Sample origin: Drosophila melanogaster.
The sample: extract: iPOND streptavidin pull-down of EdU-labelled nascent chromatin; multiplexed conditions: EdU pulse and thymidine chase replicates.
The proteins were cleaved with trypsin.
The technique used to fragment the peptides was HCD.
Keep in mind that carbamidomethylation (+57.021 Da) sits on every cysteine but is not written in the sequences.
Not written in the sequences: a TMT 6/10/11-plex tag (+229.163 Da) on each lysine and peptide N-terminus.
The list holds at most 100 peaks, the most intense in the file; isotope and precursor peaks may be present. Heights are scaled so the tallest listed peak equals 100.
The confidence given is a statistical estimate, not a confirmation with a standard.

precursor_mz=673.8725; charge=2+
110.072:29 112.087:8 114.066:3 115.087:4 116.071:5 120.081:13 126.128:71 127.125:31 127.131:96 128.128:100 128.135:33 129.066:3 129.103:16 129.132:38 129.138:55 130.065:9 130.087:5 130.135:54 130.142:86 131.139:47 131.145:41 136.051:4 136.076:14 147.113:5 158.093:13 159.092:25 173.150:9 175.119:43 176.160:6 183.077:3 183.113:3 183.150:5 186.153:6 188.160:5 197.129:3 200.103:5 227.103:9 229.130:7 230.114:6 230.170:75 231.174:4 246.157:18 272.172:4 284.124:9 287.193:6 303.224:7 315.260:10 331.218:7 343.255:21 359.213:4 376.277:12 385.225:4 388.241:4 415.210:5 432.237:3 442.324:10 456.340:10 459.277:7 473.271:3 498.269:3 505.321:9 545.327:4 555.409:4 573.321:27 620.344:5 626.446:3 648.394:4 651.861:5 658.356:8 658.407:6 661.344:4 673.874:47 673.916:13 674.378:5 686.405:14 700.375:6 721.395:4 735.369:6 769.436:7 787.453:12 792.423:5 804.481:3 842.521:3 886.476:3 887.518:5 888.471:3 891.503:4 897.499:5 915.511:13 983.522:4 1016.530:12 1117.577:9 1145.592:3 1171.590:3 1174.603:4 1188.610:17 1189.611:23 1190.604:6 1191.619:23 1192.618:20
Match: TGANLTQWAR [very strong, 99%]
Mods: only the fixed ones; Theoretical neutral mass: 1345.7305 Da; Precursor mass error: -0.1 ppm; Matched intensity: 69%; Backbone bonds with an ion: 9 of 9; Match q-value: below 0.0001; From protein: Protein flightless-1 (fliI, Q24020); Protein's organism: Drosophila melanogaster
Annotated peaks: reporter at 128.128, reporter at 127.131, reporter at 130.142, cleaved tag at 230.170, reporter at 126.128, reporter at 129.138, reporter at 130.135, precursor++ at 673.874, reporter at 131.139, y1 at 175.119, reporter at 131.145, reporter at 129.132, reporter at 128.135, reporter at 127.125, b4 at 573.321, immonium W at 159.092, y2 at 246.157, b5 at 686.405, y1-NH3 at 158.093, b7 at 915.511, b6 at 787.453, y9 at 1016.530, immonium R-NH3 at 112.087, a1 at 303.224, b6-H2O at 769.436, y2-NH3 at 229.130, b1 at 331.218, b3 at 459.277, a5 at 658.407, y3-NH3 at 415.210, b7-H2O at 897.499, a7 at 887.518, precursor++ isotope at 674.378, b2 at 388.241, cleaved tag isotope at 231.174, a4 at 545.327, y5 at 661.344, y3 at 432.237, y7 at 888.471